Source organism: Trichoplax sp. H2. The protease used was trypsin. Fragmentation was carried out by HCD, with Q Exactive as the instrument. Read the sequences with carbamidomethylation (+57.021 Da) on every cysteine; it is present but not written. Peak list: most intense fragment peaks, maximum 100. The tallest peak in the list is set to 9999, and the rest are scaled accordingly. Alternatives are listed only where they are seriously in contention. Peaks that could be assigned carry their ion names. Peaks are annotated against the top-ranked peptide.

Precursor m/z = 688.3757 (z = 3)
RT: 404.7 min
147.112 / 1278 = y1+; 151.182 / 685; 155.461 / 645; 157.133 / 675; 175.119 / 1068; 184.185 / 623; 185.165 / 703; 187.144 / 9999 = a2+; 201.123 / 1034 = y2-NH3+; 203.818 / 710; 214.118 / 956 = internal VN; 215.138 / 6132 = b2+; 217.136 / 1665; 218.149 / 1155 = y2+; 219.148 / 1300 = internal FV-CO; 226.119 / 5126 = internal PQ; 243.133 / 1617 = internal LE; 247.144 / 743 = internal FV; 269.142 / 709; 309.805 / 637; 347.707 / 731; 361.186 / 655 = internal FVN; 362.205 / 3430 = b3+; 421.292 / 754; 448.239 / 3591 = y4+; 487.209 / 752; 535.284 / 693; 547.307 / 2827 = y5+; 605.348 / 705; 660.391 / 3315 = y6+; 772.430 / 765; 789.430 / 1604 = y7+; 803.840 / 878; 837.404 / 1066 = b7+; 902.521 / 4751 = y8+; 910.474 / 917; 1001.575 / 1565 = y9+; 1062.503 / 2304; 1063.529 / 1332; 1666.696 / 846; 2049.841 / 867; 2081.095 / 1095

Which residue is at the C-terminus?
Lysine, i.e. K.

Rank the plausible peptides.
* TLFVNFDPQVLELVTEAK - 0.99

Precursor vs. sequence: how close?
The error is +3.2 ppm, given a calculated m/z of 688.3735.

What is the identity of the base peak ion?
m/z 187.144: a2+, the first 2 residues (TL), charge 1+, minus CO.

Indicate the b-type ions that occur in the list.
b2, b3 and b7.

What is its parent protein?
AAA+ ATPase domain-containing protein (TRIADDRAFT_56504, B3RYB9, Trichoplax adhaerens), residues 728 to 745.